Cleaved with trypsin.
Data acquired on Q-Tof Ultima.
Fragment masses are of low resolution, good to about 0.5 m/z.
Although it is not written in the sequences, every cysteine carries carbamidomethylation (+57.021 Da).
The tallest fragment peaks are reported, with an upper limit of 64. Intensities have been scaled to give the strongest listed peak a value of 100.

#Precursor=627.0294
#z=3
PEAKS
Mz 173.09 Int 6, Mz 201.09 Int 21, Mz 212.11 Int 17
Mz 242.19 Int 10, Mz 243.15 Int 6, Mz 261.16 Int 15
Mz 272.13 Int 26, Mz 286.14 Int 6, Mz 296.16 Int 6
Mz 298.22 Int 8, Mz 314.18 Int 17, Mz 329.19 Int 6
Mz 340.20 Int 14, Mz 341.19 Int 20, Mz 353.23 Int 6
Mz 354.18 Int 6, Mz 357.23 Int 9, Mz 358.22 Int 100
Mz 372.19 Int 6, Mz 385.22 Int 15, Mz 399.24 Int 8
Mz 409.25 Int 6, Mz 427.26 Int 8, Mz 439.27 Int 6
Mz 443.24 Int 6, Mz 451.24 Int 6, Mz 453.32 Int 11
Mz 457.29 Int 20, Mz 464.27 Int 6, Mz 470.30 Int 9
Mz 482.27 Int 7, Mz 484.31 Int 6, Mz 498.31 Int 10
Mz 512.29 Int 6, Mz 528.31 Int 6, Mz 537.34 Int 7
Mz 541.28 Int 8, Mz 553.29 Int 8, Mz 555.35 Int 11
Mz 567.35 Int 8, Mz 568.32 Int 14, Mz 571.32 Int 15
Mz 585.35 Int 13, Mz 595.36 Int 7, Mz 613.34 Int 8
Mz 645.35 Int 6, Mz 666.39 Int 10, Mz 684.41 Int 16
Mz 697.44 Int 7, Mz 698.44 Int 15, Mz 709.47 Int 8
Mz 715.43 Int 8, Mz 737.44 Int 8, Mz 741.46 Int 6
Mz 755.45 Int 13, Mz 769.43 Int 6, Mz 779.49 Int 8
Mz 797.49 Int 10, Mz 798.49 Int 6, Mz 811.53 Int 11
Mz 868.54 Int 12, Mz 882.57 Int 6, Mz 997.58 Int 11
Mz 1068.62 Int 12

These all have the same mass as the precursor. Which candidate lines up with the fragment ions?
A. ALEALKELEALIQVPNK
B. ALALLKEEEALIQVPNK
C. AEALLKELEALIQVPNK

AEALLKELEALIQVPNK, choice C. Match counts for b and y ions: 14 for A, 12 for B and 16 for C.

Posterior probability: 0.99
Annotated peaks:
mz,ion
173.09,a2
201.09,b2
261.16,y2
272.13,b3
314.18,b6(2+)
340.20,y3-H2O
341.19,y3-NH3
357.23,a4
358.22,y3
385.22,b4
439.27,y4-H2O
457.29,y4
470.30,a5
498.31,b5
567.35,y5-H2O
568.32,y5-NH3
585.35,y5
698.44,y6
737.44,b7-H2O
755.45,b7
811.53,y7
868.54,b8
882.57,y8
997.58,b9
1068.62,b10